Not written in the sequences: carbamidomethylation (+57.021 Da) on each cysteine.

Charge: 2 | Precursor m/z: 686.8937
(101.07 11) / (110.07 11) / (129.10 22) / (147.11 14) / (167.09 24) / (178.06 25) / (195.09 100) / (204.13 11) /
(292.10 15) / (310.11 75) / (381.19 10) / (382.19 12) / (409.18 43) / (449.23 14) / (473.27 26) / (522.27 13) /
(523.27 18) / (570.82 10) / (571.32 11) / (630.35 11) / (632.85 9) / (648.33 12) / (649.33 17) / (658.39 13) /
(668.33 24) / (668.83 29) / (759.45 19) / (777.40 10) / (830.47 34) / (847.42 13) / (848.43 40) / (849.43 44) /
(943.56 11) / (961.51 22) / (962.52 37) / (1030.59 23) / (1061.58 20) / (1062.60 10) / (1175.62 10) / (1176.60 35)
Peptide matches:
- ITQSLATGKPGTAK [very high]
Molecular formula: C59H105N17O20
Theoretical neutral mass: 1371.7722 Da
Error: +0.5 ppm
Matched intensity: 21%
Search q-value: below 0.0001
Source protein: Cullin-4A (100119803, A0A7M7LJA9)
Position in protein: 81-94
Species: Nasonia vitripennis
Order not shown by the fragments: T2-Q3, A6-T7, G8-K9, P10-A13
Peak identities: 101.07 -> imm(Q), 129.10 -> y1-H2O, 147.11 -> y1, 473.27 -> y5, 570.82 -> y12-H2O²⁺, 571.32 -> y12-NH3²⁺, 630.35 -> y13²⁺, 658.39 -> y7, 830.47 -> y9, 943.56 -> y10, 1030.59 -> y11

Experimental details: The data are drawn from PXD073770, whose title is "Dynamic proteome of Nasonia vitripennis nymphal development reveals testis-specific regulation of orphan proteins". Sample: Nasonia vitripennis. The peptides result from digestion with trypsin. Spectrometer: Q Exactive HF.